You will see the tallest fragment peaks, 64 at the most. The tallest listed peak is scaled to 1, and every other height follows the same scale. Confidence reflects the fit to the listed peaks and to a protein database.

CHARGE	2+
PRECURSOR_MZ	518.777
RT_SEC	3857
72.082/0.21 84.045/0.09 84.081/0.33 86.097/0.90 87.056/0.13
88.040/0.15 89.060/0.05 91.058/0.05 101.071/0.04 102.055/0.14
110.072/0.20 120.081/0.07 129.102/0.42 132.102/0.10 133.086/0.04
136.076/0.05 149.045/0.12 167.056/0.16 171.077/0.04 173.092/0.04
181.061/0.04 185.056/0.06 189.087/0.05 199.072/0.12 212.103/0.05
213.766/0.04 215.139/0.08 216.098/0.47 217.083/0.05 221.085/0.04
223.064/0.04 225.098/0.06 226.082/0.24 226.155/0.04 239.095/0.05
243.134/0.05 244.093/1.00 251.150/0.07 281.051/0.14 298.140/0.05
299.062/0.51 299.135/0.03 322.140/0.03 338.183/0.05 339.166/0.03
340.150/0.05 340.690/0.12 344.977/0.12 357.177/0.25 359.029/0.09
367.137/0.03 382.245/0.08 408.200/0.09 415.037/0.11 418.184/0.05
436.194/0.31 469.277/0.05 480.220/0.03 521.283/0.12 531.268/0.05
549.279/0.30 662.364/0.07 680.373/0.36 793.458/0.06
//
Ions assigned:
  132.102 y1 +L
  382.245 y3 +HI
  469.277 y4 +S
  680.373 y6 +PN
  340.690 y6^2+
  793.458 y7 +I
  244.093 b2 +NE
  357.177 b3 +I
  662.364 y6-H2O
  226.082 b2-H2O
  339.166 b3-H2O
  340.150 b3-NH3
  87.056 a1
  216.098 a2
  212.103 internal PN
  215.139 internal EI-CO
  225.098 internal SH
  243.134 internal EI
  251.150 internal HI
  299.135 internal PNS
  338.183 internal SHI
  436.194 internal PNSH
  549.279 internal PNSHI
  84.045 immonium E-H2O
  86.097 immonium L/I
  102.055 immonium E
  110.072 immonium H
Rank 1: NEIPNSHIL
Probability correct: 0.99
Modified residues: none; Calculated mass: 1035.5349 Da; Explained intensity: 59%; Backbone bonds with an ion: 5 of 8; Protein: Cystathionine beta-synthase (CBS, P35520); Taxon: Homo sapiens; Neutral mass: 1035.539 Da; Residues whose order the peaks leave open: N1-E2, P4-N5, H7-I8

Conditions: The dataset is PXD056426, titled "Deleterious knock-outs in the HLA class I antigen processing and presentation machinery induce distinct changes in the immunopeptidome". Sample origin: Homo sapiens. Recorded for this sample: strain: HAP1; material: cultured cells; extract: HLA class I immunopeptides (W6/32 immunoprecipitation). No protease digestion was performed before the peptides were measured. Instrument: Q Exactive HF (fragmentation by HCD).